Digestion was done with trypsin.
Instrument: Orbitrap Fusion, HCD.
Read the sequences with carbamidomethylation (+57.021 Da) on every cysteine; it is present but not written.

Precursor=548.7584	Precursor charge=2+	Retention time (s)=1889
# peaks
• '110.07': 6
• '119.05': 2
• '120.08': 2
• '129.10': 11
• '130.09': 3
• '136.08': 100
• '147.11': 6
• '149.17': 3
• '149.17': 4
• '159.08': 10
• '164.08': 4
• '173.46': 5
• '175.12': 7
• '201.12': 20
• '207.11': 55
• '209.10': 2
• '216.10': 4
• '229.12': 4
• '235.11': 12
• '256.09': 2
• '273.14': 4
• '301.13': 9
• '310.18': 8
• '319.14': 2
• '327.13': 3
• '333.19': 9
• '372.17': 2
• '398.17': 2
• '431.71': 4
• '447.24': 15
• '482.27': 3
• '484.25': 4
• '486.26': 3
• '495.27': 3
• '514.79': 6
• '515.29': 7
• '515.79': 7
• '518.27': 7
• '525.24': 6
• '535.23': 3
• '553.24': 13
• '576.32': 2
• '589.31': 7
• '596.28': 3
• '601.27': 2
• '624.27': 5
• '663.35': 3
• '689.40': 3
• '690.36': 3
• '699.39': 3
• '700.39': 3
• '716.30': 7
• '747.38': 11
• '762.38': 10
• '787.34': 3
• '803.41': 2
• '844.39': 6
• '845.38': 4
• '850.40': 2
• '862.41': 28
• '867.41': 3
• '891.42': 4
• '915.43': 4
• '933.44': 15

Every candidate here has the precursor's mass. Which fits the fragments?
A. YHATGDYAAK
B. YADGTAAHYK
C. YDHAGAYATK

Pick B, YADGTAAHYK. Ion types: b and y; matched: 4 for A, 12 for B and 2 for C.

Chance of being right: 99%
Ion assignments: 147.11 y1; 310.18 y2; 447.24 y3; 518.27 y4; 589.31 y5; 690.36 y6; 747.38 y7; 862.41 y8; 431.71 y8^2; 933.44 y9; 235.11 b2; 787.34 b8; 129.10 y1-18; 130.09 y1-17; 844.39 y8-18; 845.38 y8-17; 915.43 y9-18; 207.11 a2; 159.08 int GT; 209.10 int AH; 273.14 int HY-28; 301.13 int HY; 372.17 int AHY; 110.07 H immonium; 136.08 Y immonium